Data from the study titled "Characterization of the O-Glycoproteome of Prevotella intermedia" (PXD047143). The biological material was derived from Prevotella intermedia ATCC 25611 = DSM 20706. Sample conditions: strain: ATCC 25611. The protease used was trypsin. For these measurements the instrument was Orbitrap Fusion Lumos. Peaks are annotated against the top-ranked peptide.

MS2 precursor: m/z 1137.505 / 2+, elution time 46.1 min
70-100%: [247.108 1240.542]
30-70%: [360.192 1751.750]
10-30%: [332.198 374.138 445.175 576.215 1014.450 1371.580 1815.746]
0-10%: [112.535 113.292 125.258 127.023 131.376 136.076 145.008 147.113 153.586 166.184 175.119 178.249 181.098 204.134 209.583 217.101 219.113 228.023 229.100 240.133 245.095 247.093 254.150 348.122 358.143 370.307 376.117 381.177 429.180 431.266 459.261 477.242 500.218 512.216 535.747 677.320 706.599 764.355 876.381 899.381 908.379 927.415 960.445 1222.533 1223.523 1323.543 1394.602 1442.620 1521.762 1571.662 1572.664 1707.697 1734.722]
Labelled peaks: 136.08 imm. Y; 175.12 y1; 217.10 int. PM[Oxidation]-CO; 219.11 a2; 229.10 b2-H2O; 245.10 int. PM[Oxidation]; 247.11 b2; 332.20 a3; 348.12 int. M[Oxidation]EA; 358.14 int. MPE; 360.19 b3; 374.14 int. PM[Oxidation]E; 429.18 int. EAMP; 431.27 a4; 445.18 int. PM[Oxidation]EA; 459.26 b4; 477.24 y4; 576.22 int. PM[Oxidation]EAM; 677.32 y6; 764.36 y7; 876.38 y16-CH4SO(2+); 899.38 y16-H2O(2+); 908.38 y16(2+); 927.42 y8; 1014.45 y9; 1222.53 y11-H2O; 1223.52 y11-NH3; 1240.54 y11; 1371.58 y12; 1442.62 y13; 1571.66 y14; 1572.66 y14 M+1; 1751.75 y16-CH4SO; 1815.75 y16
First choice: [Delta:H(2)C(2)]-YGLVPM[Oxidation]EAMPESYSAENTSR (0.85); something unlisted (0.15)
Mods: an acetaldehyde adduct on the N-terminus and oxidation on M6; Calculated monoisotopic mass: 2272.9980 Da; Share of listed intensity explained: 86%; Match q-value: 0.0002; Order not shown by the fragments: Y1-G2, P5-M6, P10-E11, A15-E16, N17-S19